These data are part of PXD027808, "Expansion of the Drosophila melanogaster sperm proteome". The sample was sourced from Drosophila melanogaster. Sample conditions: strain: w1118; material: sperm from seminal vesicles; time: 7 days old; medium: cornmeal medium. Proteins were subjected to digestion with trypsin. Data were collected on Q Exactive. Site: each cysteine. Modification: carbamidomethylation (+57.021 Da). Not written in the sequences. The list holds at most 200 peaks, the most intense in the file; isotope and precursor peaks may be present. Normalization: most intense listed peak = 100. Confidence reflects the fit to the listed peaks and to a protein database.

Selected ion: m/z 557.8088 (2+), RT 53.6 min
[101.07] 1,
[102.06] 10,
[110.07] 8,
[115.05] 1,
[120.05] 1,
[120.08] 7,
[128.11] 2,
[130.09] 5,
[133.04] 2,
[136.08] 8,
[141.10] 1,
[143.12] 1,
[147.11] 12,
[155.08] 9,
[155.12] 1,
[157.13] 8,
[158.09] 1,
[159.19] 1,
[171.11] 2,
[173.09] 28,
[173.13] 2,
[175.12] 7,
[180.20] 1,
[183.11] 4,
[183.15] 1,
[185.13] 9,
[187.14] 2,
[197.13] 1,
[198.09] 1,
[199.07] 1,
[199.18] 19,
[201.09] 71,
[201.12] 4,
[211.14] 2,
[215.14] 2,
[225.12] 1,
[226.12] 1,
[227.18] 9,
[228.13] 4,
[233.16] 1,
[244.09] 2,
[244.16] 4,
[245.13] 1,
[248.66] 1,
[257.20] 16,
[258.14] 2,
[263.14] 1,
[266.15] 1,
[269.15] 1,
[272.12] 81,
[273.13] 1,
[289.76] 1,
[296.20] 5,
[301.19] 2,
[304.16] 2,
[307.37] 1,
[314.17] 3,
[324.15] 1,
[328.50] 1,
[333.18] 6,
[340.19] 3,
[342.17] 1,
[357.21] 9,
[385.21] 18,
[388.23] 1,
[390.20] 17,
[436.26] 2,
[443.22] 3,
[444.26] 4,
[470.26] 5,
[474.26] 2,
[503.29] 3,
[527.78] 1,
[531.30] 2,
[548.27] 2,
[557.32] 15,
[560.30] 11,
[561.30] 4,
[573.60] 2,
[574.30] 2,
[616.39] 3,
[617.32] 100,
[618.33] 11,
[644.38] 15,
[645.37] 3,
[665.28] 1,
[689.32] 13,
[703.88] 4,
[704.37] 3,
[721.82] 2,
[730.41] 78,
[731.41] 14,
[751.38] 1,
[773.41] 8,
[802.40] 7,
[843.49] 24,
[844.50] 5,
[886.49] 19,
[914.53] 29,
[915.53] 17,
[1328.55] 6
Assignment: AEALIGGLGGEK
Estimated probability: 0.99
PTMs: none; Formula: C48H83N13O17; Theoretical neutral mass: 1113.6030 Da; Precursor error: +0.1 ppm; Bonds covered: 8 of 11; Protein's organism: Drosophila melanogaster; Neutral mass: 1113.603 Da
Peak annotations: y1 at 147.11, y3 at 333.18, y4 at 390.20, y6 at 560.30, y7 at 617.32, y8 at 730.41, y9 at 843.49, y10 at 914.53, b2 at 201.09, b3 at 272.12, b4 at 385.21, y1-NH3 at 130.09, y2-H2O at 258.14, a2 at 173.09, a4 at 357.21, int. GG at 115.05, int. IG-CO at 143.12, int. AL-CO at 157.13, int. IG at 171.11, int. AL at 185.13, int. LI-CO at 199.18, int. LI at 227.18, int. IGG at 228.13, int. GGE at 244.09, int. EAL at 314.17, imm E at 102.06, b3 iso1 at 273.13, y6 iso1 at 561.30, y7 iso1 at 618.33, y8 iso1 at 731.41, y9 iso1 at 844.50, y10 iso1 at 915.53